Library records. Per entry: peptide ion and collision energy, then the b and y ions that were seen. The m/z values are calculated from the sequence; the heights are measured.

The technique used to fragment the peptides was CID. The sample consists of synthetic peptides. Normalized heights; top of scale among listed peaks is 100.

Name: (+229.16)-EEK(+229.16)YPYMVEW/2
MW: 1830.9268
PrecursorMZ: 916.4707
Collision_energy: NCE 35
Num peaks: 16
359.2128 2 b1
488.2554 2 b2
553.3184 2 b5^2+
634.8500 25 b6^2+
700.3702 38 b7^2+
749.9044 54 b8^2+
814.4257 100 b9^2+
824.3647 5 y6
845.5133 5 b3
987.4280 2 y7
1008.5766 12 b4
1268.6927 3 b6
1344.6859 3 y8
1399.7332 3 b7
1473.7285 2 y9
1498.8016 3 b8

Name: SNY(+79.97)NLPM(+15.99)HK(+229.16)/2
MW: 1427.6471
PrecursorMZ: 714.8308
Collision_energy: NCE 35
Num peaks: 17
376.2757 19 y1
379.2151 5 y4^2+
435.7571 3 y5^2+
445.1119 7 b3
492.7785 4 y6^2+
513.3347 15 y2
559.1548 13 b4
614.2934 11 y7^2+
660.3701 3 y3
671.3148 9 y8^2+
672.2389 53 b5
757.4228 100 y4
769.2916 1 b6
870.5069 7 y5
916.3270 2 b7
984.5498 4 y6
1053.3860 8 b8

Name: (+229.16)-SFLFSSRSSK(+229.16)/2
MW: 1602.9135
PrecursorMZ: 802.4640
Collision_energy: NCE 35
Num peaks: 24
317.2022 23 b1
376.2757 86 y1
397.2401 4 y5^2+
440.7561 3 y6^2+
463.3078 25 y2
464.2707 48 b2
514.2903 19 y7^2+
527.7978 17 b7^2+
550.3398 32 y3
570.8323 17 y8^2+
577.3547 78 b3
614.8298 17 b9^2+
644.3666 19 y9^2+
706.4409 19 y4
724.4232 100 b4
811.4551 10 b5
880.5049 62 y6
898.4872 4 b6
1027.5734 90 y7
1054.5883 41 b7
1140.6575 54 y8
1141.6204 20 b8
1228.6523 47 b9
1287.7258 41 y9

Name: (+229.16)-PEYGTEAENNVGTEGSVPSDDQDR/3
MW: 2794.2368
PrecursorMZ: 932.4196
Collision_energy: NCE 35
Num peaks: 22
456.2656 2 b2
533.2314 2 y4
619.3289 2 b3
681.7921 2 y13^2+
731.3262 2 y14^2+
735.2904 1 y6
777.3980 2 b5
788.3477 2 y15^2+
832.3431 100 y7
845.3691 2 y16^2+
906.4406 6 b6
909.8904 3 y17^2+
977.4777 3 b7
1018.4436 2 y9
1075.4651 7 y10
1106.5204 5 b8
1204.5077 1 y11
1220.5632 4 b9
1334.6062 4 b10
1362.5768 3 y13
1433.6746 13 b11
1490.6960 2 b12

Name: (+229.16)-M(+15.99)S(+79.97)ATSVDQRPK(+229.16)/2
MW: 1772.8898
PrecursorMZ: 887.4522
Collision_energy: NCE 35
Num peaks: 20
376.2757 3 y1
377.2056 3 b1
473.3285 13 y2
486.2954 2 y6^2+
544.2040 4 b2
615.2411 3 b3
629.4296 3 y3
699.8179 32 b10^2+
716.2888 3 b4
757.4882 100 y4
803.3208 1 b5
872.5151 7 y5
902.3892 1 b6
971.5836 1 y6
1017.4161 45 b7
1058.6156 7 y7
1145.4747 1 b8
1159.6632 6 y8
1230.7003 9 y9
1301.5758 6 b9

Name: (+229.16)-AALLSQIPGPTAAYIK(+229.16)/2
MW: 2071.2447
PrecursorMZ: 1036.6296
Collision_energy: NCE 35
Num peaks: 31
301.2073 1 b1
372.2444 3 b2
376.2757 17 y1
485.3285 8 b3
489.3598 4 y2
573.8397 1 y9^2+
598.4125 9 b4
630.3817 2 y10^2+
652.4232 5 y3
685.4446 5 b5
723.4603 3 y4
794.4974 3 y5
813.5032 31 b6
851.0110 2 y14^2+
886.5296 4 y15^2+
895.5450 1 y6
926.5872 78 b7
992.5978 15 y7
1023.6400 2 b8
1049.6193 3 y8
1080.6615 2 b9
1146.6720 100 y9
1259.7561 14 y10
1349.7991 2 b12
1387.8147 4 y11
1420.8362 2 b13
1474.8467 9 y12
1587.9308 2 y13
1696.9835 11 b15
1701.0148 1 y14
1772.0519 1 y15

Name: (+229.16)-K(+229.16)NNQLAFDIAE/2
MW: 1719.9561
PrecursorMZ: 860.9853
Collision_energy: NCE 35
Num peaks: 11
528.8319 8 b5^2+
564.3505 9 b6^2+
637.8847 6 b7^2+
695.3982 100 b8^2+
751.9402 34 b9^2+
778.3981 2 y7
787.4587 22 b10^2+
943.5725 2 b4
1056.6566 3 b5
1127.6937 3 b6
1274.7621 1 b7

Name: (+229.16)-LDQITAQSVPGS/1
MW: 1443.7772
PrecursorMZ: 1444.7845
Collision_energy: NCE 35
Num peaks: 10
458.2812 10 b2
586.3398 10 b3
699.4238 20 b4
800.4716 16 b5
871.5087 24 b6
999.5672 58 b7
1086.5992 58 b8
1185.6677 100 b9
1282.7205 2 b10
1339.7419 6 b11

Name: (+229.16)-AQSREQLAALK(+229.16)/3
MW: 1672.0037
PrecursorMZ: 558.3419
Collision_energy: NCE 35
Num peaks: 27
188.6415 4 y1^2+
301.2073 14 b1
336.7032 29 b4^2+
376.2757 93 y1
401.2245 21 b5^2+
429.2659 21 b2
465.2538 50 b6^2+
489.3598 75 y2
516.2979 18 b3
521.7958 39 b7^2+
560.3969 18 y3
579.3638 14 y8^2+
592.8329 68 b9^2+
622.8798 21 y9^2+
631.4340 100 y4
649.3749 43 b10^2+
672.3990 4 b4
686.9091 39 y10^2+
744.5181 32 y5
801.4417 4 b5
872.5767 14 y6
929.5002 4 b6
1001.6193 11 y7
1042.5842 4 b7
1113.6213 7 b8
1184.6584 7 b9
1297.7426 7 b10

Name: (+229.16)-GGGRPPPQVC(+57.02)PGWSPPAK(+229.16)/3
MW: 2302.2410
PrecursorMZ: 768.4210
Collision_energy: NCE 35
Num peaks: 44
272.6864 3 y3^2+
287.1917 1 b1
321.2128 14 y4^2+
344.2131 1 b2
364.7289 2 y5^2+
376.2757 17 y1
401.2346 2 b3
424.7506 2 b7^2+
447.3128 8 y2
457.7685 1 y6^2+
486.2792 2 y7^2+
488.7799 10 b8^2+
534.8056 7 y8^2+
538.3141 7 b9^2+
544.3656 31 y3
557.3357 13 b4
614.8209 1 y9^2+
618.3295 41 b10^2+
641.4184 100 y4
654.3885 1 b5
666.8558 4 b11^2+
695.3666 36 b12^2+
728.4504 47 y5
751.4412 5 b6
776.9108 2 y12^2+
788.4062 46 b13^2+
825.4372 3 y13^2+
831.9222 95 b14^2+
873.9636 16 y14^2+
880.4486 2 b15^2+
914.5297 5 y6
928.9750 1 b16^2+
964.4936 9 b17^2+
971.5512 4 y7
976.5526 4 b8
980.5248 2 y16^2+
1009.0356 3 y17^2+
1068.6040 19 y8
1075.6210 55 b9
1228.6346 3 y9
1235.6516 9 b10
1389.7258 3 b12
1575.8052 3 b13
1662.8372 6 b14

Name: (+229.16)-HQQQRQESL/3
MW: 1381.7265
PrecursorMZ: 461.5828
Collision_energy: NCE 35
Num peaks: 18
184.1182 2 b1^2+
219.1339 17 y2
248.1475 17 b2^2+
312.1768 21 b3^2+
348.1765 3 y3
367.2291 64 b1
376.2061 12 b4^2+
444.7303 64 y7^2+
454.2566 16 b5^2+
495.2877 10 b2
508.7596 14 y8^2+
518.2859 16 b6^2+
582.8072 100 b7^2+
623.3463 3 b3
626.3232 78 b8^2+
632.3362 9 y5
760.3948 14 y6
888.4534 3 y7